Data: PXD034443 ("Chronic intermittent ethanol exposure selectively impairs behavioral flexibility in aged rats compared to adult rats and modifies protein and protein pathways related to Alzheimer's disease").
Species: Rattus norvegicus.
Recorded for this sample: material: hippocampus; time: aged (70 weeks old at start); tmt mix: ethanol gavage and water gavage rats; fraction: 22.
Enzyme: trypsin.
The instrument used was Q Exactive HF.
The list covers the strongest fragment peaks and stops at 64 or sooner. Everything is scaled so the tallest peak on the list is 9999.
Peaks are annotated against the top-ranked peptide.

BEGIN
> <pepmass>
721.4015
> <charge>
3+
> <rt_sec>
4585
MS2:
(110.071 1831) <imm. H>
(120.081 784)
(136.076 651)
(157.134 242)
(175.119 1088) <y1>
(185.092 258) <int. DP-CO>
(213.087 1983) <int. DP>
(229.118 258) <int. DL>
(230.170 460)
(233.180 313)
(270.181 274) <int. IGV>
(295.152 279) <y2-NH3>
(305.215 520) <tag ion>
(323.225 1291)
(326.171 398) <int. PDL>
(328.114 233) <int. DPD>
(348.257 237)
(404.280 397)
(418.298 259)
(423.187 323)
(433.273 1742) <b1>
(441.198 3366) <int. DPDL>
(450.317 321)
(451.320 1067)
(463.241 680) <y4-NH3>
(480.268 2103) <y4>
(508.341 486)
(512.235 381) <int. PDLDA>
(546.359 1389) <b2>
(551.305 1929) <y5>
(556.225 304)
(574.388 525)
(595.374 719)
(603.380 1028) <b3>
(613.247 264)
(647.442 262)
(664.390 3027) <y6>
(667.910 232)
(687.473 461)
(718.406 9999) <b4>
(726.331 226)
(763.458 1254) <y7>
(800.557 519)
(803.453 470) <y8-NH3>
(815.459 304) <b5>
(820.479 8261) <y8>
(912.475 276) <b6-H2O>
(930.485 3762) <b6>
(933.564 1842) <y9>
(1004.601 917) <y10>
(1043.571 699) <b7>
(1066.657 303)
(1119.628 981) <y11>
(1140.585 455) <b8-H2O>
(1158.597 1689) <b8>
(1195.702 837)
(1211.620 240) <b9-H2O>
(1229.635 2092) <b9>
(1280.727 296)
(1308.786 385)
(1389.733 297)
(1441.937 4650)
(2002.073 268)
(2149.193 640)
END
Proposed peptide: [+304.2071]-QIGDPDLDAIGVLAPAHR, 99%
Mods: a TMTpro tag on the N-terminus
Formula: C89[13C]7H157N25[15N]2O29
Calculated monoisotopic mass: 2161.1816 Da
Precursor error: +0.5 ppm
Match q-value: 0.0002
From protein: Sterile alpha motif domain-containing protein 5 (Samd5, A0A8I6ABZ6)
Protein positions: 35-52
Taxon: Rattus norvegicus
Observed mass: 2161.183 Da
Order not fixed by the main ion series: P15-H17